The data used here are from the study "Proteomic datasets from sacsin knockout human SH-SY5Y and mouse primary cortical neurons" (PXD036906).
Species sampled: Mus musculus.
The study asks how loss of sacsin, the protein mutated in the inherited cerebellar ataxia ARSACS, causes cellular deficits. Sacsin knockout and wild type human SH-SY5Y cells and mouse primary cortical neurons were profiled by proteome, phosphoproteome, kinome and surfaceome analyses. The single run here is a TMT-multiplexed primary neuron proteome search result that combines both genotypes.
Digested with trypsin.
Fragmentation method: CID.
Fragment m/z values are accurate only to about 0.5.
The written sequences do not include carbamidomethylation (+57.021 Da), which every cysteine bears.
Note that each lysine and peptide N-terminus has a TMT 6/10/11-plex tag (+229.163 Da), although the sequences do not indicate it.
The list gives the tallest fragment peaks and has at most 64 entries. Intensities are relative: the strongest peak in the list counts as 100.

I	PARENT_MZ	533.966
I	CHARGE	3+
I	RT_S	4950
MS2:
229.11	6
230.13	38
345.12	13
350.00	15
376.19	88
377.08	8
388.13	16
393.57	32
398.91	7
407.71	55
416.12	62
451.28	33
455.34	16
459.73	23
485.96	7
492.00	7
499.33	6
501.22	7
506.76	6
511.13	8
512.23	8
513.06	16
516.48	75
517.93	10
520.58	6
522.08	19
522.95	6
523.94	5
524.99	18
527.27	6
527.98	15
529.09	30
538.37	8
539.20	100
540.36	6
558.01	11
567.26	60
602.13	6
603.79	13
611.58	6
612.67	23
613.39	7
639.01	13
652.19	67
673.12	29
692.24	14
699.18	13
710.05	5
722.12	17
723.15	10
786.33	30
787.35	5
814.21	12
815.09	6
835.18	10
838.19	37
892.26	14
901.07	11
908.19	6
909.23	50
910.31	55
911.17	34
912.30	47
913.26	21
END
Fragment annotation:
- y1 +K, 376.19
- y2 +Y, 539.20
- y3 +C, 699.18
- y4 +D, 814.21
- y4 2+, 407.71
- b3 +LTG, 501.22
- b4 +T, 602.13
- b5 +A, 673.12
- b6 +I, 786.33
- b6 2+, 393.57
- b7 2+ +D, 451.28
- b9 2+ +CY, 612.67
- b9-H2O 2+, 603.79
- a2, 416.12
- precursor-H2O 3+, 527.98
- y1 M+1, 377.08
- y2 M+1, 540.36
- b6 M+1, 787.35
- y4 M+1, 815.09
Candidate peptides:
#1 LTGTAIDCYK: confident
Mods: only the fixed ones
Explained intensity: 38%
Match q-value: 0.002
Protein: Pre-mRNA-splicing factor 38A (Prpf38a, Q4FK66)
Protein positions: 109-118
Neutral mass: 1598.876 Da
Residues the ladder does not order: L1-G3